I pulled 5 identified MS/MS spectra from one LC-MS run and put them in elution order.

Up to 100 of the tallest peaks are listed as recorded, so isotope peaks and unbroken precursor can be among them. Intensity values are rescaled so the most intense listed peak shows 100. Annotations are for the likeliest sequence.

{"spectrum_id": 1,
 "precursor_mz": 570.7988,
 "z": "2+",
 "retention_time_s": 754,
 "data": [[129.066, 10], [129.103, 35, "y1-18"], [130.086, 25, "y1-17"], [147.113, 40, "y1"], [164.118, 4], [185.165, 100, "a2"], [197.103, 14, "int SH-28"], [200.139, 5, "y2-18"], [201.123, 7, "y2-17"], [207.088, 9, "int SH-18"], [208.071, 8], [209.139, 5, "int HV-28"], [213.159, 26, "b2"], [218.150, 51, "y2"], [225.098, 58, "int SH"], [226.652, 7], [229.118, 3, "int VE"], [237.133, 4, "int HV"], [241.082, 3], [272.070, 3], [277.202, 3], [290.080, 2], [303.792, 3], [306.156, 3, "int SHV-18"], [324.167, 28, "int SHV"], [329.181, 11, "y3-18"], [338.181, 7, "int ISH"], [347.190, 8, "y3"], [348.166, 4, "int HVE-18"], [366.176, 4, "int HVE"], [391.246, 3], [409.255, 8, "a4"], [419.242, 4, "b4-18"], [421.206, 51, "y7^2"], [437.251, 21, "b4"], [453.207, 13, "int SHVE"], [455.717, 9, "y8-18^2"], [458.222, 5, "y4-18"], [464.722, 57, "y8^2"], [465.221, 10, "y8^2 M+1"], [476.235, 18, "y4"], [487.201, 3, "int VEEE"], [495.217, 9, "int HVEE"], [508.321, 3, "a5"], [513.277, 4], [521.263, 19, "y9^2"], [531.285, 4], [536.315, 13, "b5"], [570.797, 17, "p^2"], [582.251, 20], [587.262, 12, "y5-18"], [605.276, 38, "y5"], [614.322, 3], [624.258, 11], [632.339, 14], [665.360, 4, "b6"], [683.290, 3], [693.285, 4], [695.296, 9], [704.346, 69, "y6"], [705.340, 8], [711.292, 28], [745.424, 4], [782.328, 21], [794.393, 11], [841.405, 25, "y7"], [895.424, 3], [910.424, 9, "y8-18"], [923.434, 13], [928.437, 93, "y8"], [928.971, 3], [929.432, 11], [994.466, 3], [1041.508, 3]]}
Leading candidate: VISHVEEEAK, 99%

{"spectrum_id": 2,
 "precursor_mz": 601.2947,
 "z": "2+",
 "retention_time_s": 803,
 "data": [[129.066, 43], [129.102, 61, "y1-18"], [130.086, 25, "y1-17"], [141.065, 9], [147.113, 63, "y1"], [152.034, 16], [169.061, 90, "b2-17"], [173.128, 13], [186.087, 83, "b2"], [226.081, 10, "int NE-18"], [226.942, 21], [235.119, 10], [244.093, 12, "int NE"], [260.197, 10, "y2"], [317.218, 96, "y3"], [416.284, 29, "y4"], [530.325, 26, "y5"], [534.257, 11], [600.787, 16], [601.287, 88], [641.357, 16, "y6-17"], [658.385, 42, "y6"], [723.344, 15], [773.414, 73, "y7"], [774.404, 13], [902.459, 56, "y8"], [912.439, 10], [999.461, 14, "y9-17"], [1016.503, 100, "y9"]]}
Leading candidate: GQNEDQNVGIK, 99%

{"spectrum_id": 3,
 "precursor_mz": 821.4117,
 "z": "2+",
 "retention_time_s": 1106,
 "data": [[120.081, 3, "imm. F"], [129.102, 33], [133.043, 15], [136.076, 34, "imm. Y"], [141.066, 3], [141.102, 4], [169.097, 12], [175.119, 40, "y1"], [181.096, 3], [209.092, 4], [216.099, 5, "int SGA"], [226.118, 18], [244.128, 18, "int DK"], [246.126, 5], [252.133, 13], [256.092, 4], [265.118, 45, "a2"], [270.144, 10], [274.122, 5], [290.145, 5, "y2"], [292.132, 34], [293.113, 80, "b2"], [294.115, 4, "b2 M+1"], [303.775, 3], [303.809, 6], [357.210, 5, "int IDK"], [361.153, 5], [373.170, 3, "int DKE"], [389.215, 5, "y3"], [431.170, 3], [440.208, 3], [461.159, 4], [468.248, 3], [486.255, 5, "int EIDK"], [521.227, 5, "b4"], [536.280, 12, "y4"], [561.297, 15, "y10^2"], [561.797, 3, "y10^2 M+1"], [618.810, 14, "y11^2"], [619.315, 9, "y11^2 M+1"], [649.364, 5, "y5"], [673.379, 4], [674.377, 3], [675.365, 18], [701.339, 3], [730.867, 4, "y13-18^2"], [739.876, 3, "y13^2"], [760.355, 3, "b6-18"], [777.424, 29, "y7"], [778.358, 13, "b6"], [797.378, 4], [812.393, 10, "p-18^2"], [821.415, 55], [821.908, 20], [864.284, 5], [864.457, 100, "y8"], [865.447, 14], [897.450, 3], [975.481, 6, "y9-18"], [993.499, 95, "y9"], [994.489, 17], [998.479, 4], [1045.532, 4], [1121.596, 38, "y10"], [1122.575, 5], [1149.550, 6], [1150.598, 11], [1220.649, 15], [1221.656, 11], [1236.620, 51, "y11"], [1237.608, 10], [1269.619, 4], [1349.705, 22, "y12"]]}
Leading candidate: YEIDKESGALFVDR, 99%

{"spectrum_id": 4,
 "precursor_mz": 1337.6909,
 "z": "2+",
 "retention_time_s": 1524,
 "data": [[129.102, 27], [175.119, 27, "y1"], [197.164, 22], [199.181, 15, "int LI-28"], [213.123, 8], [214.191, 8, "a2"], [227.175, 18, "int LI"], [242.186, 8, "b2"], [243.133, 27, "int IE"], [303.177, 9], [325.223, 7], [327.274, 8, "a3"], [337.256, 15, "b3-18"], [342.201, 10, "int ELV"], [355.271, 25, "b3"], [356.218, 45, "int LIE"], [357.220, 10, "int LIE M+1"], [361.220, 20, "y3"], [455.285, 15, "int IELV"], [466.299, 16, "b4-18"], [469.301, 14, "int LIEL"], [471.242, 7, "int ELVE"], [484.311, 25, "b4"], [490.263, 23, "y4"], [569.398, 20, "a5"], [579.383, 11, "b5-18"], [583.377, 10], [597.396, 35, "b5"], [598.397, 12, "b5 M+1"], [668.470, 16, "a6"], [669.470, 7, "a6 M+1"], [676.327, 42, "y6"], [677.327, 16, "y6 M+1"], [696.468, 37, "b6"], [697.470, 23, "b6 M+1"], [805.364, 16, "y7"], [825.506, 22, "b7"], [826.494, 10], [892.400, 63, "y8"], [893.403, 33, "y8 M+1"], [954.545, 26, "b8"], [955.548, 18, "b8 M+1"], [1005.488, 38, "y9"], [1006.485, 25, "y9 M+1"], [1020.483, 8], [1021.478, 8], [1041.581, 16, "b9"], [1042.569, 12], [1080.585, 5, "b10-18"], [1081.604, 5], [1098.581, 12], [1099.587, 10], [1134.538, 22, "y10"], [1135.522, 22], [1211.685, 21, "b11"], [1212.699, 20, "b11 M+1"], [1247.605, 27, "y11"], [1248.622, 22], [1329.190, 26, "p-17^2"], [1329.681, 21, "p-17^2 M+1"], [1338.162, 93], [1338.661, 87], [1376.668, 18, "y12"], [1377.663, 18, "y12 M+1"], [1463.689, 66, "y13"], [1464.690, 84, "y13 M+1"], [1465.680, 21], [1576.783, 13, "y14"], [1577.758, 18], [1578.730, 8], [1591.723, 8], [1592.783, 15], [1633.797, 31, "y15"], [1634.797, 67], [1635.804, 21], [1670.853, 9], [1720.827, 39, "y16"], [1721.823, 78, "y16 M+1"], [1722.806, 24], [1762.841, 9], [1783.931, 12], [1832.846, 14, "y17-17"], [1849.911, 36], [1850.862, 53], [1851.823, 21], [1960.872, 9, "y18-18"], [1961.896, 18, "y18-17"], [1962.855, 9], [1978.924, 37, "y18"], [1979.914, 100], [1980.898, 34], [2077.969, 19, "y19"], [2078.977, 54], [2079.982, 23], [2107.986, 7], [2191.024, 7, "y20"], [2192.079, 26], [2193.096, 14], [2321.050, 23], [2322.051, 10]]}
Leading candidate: KLIELVEESGISELEISEGEESVR, 99%

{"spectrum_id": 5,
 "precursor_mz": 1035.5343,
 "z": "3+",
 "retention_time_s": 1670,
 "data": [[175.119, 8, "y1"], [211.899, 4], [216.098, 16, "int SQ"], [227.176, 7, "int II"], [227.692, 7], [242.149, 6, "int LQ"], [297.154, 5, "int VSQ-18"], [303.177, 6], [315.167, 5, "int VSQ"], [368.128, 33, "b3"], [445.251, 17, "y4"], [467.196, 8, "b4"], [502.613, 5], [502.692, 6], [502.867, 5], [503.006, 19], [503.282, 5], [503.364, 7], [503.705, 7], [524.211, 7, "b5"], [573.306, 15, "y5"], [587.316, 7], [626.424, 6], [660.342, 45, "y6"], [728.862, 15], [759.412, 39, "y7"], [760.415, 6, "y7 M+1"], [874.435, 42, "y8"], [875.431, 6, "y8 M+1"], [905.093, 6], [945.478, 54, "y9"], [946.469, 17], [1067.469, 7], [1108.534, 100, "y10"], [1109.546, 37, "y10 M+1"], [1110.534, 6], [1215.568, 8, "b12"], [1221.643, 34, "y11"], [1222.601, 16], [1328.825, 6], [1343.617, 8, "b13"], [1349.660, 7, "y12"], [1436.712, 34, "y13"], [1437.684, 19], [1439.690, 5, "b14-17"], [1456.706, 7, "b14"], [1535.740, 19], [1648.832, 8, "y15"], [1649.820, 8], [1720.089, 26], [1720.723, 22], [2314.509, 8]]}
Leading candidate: GYM(ox)VGPNGPVNLQIIVSQLYADVSQGNVR, 99%

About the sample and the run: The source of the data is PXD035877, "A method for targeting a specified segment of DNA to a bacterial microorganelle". The sample was taken from Escherichia coli. The study repurposes the Citrobacter freundii propanediol utilisation (Pdu) microcompartment, expressed in Escherichia coli, to package a specified DNA segment via an engineered LacI repressor targeted into the shell lumen. Twin-Strep-tagged microcompartments were affinity-purified, separated by SDS-PAGE, and selected gel bands were analysed by mass spectrometry to identify shell proteins and the PduD(1-18)-LacI-EGFP fusion. Sample details: strain: JW0336 (Keio collection, lacI deletion); material: affinity-purified Pdu microcompartments; treatment: L-arabinose induction; dose: 0.4% L-arabinose; time: 1 h induction; medium: M9 minimal medium with 0.2% glucose; extract: SDS-PAGE gel band tryptic digest; method: nanoLC C18, solariX XR FT-ICR, HCD MS/MS. Protein digestion was performed with trypsin. Peptides were fragmented with HCD.